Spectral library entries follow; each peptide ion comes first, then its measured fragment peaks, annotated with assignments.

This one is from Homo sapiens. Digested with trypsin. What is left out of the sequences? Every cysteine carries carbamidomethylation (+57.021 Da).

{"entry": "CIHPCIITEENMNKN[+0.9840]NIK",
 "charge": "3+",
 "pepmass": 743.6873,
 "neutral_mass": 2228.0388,
 "mz_values": [143.12,147.11,171.11,175.12,200.10,201.13,214.16,243.15,246.13,258.09,260.20,279.15,299.17,371.18,374.24,393.17,411.18,480.23,488.75,489.27,553.28,628.38,646.98,654.31,665.29,668.27,715.37,726.38,731.41,745.39,753.35,781.35,786.42,847.41,853.42,861.44,862.45,863.46,894.44,901.44,915.45,928.93,941.46,942.45,960.46,969.97,976.49,977.47,979.46,995.48,1023.49,1051.01,1105.53,1115.56,1124.53,1234.58,1253.57,1335.63,1336.64,1367.62,1468.72,1818.89,1955.95,2212.04],
 "intensity_values": [4,21,9,13,7,4,7,8,23,10,6,7,4,12,18,4,58,4,12,29,5,5,11,7,4,7,6,6,16,8,8,44,8,5,7,4,11,4,38,4,5,7,7,5,5,10,17,15,4,10,8,4,6,5,16,6,16,8,10,5,17,100,74,44],
 "ion": ["","y1","","","","","","NK internal","a2","PC internal","y2","","","PCI internal","y3","b3-H2O","b3","y8-NH3 2+","y8 2+","y4","y9 2+","","","","","b5","","","y6","","","b6","","","","","y7","","b7","y15-NH3 2+","","","","","","y16-NH3 2+","y8","b8-H2O","","b8","","","y9","","b9","y10","b10","y11","y11 13C","b11","","y15","y16",""]}
Match confidence: 95%